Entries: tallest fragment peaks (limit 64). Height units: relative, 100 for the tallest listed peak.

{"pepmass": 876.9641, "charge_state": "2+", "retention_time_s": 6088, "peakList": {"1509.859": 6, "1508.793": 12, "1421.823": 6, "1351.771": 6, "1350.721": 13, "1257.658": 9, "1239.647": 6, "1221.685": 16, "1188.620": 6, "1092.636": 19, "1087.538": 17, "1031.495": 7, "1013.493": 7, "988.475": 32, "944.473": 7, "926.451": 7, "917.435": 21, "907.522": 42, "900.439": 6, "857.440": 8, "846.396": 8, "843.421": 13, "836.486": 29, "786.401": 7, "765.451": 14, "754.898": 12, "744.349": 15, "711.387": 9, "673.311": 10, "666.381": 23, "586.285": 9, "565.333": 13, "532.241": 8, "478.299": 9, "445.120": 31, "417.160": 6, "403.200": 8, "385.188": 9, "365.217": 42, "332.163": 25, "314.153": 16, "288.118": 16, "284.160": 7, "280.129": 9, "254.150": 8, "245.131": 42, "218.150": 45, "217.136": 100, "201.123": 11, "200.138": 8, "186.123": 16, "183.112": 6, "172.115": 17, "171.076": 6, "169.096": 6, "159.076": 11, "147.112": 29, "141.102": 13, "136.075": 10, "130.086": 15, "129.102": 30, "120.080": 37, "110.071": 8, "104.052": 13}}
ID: MLSAEEK[+57.0215]AAVTSLFAK, probability 90%
Mods: carbamidomethylation on K7
Calculated mass: 1751.9128 Da
Explained intensity: 74%
Cleavages seen: 14 of 15
Organism: Bos taurus
Annotation: a2 at 217.136; y2 at 218.150; y3 at 365.217; b2 at 245.131; y9 at 907.522; F immonium at 120.080; b9 at 988.475; y1-H2O at 129.102; y8 at 836.486; y1 at 147.112; b3 at 332.163; y6 at 666.381; b8 at 917.435; y10 at 1092.636; b10 at 1087.538; y11 at 1221.685; b3-H2O at 314.153; int(SAE) at 288.118; y1-NH3 at 130.086; y7 at 765.451; y5 at 565.333; M immonium at 104.052; y12 at 1350.721; y14++ at 754.898; y14 at 1508.793; int(SA) at 159.076; y2-NH3 at 201.123; y4 at 478.299; y13++ at 711.387; b11-NH3++ at 586.285; b4-H2O at 385.188; b7 at 846.396; b4 at 403.200; b5 at 532.241; y2-H2O at 200.138; int(SAEE) at 417.160

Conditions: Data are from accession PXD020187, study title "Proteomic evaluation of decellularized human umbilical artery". This sample is of Homo sapiens origin. Sample details: material: umbilical artery; treatment: decellularized (CHAPS then SDS detergent). The peptides come from proteins digested with trypsin. Precursors were fragmented using HCD; instrument: LTQ.